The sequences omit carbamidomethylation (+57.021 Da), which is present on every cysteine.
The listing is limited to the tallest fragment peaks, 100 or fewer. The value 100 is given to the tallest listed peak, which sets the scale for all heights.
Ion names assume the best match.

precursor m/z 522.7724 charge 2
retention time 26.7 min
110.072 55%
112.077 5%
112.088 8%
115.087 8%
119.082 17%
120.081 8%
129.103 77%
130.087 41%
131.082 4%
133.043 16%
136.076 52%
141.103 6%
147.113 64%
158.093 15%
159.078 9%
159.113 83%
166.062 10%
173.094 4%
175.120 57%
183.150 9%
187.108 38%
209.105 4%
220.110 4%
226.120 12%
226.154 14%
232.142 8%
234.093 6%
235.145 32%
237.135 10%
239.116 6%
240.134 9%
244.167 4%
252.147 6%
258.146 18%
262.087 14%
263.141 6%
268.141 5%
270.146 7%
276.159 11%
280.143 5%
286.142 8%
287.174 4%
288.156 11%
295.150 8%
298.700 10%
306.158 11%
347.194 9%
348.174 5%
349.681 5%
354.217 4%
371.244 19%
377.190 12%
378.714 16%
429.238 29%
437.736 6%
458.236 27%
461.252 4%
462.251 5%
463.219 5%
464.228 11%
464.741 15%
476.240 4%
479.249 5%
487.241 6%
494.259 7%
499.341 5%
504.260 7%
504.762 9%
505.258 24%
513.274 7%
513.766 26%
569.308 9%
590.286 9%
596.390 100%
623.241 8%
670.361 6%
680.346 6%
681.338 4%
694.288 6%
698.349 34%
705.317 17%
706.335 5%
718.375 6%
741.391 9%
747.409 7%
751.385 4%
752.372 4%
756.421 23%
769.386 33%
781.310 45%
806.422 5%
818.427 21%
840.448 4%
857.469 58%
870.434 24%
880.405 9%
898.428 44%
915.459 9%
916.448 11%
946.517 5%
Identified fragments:
ion	m/z
imm. R-17	112.088
y1-18	129.103
y1-17	130.087
y1	147.113
y2-18	258.146
y2	276.159
y3	347.194
b5^2	349.681
y7^2	437.736
y4-18	458.236
y4	476.240
precursor-18^2	513.766
b4	569.308
b5-18	680.346
b5	698.349
y6	718.375
a6	741.391
b6-18	751.385
b6-17	752.372
b6	769.386
a7	870.434
b7-18	880.405
b7	898.428
First choice: [+42.0106]-QRLEEAEK
Probability correct: 0.70

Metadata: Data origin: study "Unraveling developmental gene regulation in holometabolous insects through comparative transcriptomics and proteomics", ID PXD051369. The material is from Bombyx mori. Conditions of this sample: material: whole animal; time: pupa, day 3 post-pupation; stage: pupa. Protease for the digest: trypsin. Spectra from Orbitrap Exploris 480, fragmentation method HCD.